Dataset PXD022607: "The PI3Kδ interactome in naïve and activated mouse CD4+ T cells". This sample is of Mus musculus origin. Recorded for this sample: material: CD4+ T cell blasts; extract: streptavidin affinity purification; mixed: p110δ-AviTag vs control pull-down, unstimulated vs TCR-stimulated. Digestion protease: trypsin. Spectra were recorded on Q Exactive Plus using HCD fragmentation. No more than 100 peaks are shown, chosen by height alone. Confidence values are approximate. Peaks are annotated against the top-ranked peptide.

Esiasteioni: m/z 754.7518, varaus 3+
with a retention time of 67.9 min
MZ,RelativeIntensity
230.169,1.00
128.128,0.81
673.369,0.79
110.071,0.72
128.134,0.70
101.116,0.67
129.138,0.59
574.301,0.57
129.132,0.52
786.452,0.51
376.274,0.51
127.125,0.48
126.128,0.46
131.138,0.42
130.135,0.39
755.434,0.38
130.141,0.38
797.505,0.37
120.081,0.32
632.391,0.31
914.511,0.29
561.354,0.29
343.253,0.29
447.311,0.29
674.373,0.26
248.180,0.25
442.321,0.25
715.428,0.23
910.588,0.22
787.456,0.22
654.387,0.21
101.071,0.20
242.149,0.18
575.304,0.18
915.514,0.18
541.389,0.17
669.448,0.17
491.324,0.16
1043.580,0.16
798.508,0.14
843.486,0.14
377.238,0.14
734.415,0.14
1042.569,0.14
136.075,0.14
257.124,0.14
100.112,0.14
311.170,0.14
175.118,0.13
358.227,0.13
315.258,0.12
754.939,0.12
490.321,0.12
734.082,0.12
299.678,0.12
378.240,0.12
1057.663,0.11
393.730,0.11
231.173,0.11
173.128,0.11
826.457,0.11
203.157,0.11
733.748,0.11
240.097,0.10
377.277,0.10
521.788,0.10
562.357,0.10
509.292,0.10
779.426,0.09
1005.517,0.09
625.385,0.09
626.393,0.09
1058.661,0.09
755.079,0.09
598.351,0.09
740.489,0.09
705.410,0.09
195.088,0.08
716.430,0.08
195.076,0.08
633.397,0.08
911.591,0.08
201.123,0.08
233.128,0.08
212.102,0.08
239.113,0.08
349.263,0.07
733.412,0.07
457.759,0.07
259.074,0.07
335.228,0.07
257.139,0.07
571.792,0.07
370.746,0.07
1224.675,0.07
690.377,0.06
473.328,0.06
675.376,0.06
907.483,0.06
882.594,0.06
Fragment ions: y1 +K(tmt) 376.274 | y2 +A 447.311 | y3 +N 561.354 | y4 +A 632.391 | y5 +M(ox) 779.426 | y6 +Q 907.483 | b1 +(tmt)-Q 358.227 | b3 +TD 574.301 | b4 +V 673.369 | b5 +L 786.452 | b6 +Q 914.511 | b7 +Q 1042.569 | y5-CH4SO 715.428 | y6-CH4SO 843.486 | b9-H2O 1224.675 | int. ANA 257.124 | immonium Q 101.071 | cleaved tag 230.169 | tag reporter 126.128 | tag reporter 127.125 | tag reporter 128.128 | tag reporter 128.134 | tag reporter 129.132 | tag reporter 129.138 | tag reporter 130.135 | tag reporter 130.141 | tag reporter 131.138 | cleaved tag isotope 231.173 | y1 isotope 377.277 | y3 isotope 562.357 | b3 isotope 575.304 | y4 isotope 633.397 | b4 isotope 674.373 | b4 2nd isotope 675.376 | y5-CH4SO isotope 716.430 | b5 isotope 787.456 | b6 isotope 915.514 | b7 isotope 1043.580
ID: (tmt)-QTDVLQQLSIQM(ox)ANAK(tmt)
Certainty: 0.99
Modifications: a TMT 6/10/11-plex tag on the N-terminus, oxidation on M12 and a TMT 6/10/11-plex tag on K16
Calculated monoisotopic mass: 2261.2455 Da
Order taken from the database: T2-D3, L8-I10